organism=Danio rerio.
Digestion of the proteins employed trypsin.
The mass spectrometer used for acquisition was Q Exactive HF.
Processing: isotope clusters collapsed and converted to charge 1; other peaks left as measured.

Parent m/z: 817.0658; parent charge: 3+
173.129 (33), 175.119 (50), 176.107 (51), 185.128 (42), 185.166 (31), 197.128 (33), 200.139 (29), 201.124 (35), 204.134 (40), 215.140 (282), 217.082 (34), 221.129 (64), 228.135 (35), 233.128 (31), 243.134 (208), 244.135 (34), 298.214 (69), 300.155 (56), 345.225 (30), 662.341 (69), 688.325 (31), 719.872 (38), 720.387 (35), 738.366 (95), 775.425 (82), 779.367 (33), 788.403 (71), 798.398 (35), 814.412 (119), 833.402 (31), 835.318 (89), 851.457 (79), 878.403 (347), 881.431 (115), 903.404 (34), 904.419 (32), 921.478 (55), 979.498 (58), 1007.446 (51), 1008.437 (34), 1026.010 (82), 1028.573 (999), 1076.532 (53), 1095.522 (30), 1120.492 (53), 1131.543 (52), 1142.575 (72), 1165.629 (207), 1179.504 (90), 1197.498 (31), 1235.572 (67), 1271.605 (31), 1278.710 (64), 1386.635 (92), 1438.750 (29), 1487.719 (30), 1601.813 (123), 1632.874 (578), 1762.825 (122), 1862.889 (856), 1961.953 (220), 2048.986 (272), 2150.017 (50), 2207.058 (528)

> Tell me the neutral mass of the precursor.
2448.176 Da, which is the difference m/z − 1.00728 multiplied by 3.

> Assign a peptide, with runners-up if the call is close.
LEGTSVTC(cam)YC(cam)LHPGVISTEIGR
Probability: 99%

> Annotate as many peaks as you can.
- y10, 1028.573
- y16, 1862.889
- y20, 2207.058
- a2, 215.140
- y18, 2048.986
- y17, 1961.953
- b2, 243.134
- y11, 1165.629
- y14, 1601.813
- y15^2, 881.431
- y7, 775.425
- y6, 662.341
- y12, 1278.710
- b3, 300.155
- y1, 175.119
- y19, 2150.017
- y13^2, 719.872
- int. VT, 201.124
- int. VT-CO, 173.129
- y21^3, 779.367
- y20-NH3^2, 1095.522
- y3, 345.225
- y13, 1438.750